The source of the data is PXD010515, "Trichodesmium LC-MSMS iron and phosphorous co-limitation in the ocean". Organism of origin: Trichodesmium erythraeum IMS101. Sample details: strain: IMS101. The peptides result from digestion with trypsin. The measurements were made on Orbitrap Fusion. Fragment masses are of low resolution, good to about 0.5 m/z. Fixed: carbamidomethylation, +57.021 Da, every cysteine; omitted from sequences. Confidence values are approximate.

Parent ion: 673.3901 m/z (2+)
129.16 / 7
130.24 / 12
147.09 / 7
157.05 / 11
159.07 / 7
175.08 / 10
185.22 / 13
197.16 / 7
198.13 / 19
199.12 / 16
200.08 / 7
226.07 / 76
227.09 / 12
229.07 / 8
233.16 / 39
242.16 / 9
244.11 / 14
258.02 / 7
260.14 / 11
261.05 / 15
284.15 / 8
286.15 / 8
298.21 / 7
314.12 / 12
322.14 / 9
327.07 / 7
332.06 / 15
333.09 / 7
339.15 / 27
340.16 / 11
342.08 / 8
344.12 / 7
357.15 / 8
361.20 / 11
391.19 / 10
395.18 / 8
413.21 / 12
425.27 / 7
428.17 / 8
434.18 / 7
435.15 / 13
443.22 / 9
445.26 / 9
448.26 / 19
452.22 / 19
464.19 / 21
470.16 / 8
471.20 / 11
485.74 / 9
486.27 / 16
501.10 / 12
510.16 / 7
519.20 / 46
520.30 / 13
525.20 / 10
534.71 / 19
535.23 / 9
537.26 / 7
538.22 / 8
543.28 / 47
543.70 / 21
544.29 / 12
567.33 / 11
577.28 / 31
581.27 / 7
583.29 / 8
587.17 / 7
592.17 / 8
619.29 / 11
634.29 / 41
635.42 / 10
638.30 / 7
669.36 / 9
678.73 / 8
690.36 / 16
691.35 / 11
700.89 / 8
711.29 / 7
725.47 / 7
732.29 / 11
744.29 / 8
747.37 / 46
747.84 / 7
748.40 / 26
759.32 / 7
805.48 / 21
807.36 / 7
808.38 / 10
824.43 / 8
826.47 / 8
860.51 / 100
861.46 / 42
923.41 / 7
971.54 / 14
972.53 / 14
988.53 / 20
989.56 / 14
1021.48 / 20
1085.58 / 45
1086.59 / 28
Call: IFPQLIDASTLK
Probability correct: 99%
Other candidates: none in contention
PTMs: none
Formula: C63H104N14O18
Monoisotopic mass: 1344.7653 Da
Precursor error: +0.3 ppm
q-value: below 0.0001
Protein: 3-isopropylmalate dehydrogenase (leuB, Q10WI3)
Location: 111-122
Precursor neutral mass: 1344.766 Da
Order taken from the database: I1-F2
Labelled peaks: y8 (860.51), y10^2+ (543.28), y7 (747.37), y5 (519.20), y10 (1085.58), y8 isotope (861.46), y6 (634.29), a2 (233.16), y9 (988.53), y4 (448.26), b4 (486.27), b2 (261.05), y9 isotope (989.56), y9-NH3 (971.54), y5 isotope (520.30), y3 (361.20), y2 (260.14), y6 isotope (635.42), y2-H2O (242.16), y1 (147.09), y1-H2O (129.16), y3-NH3 (344.12), b5-H2O (581.27)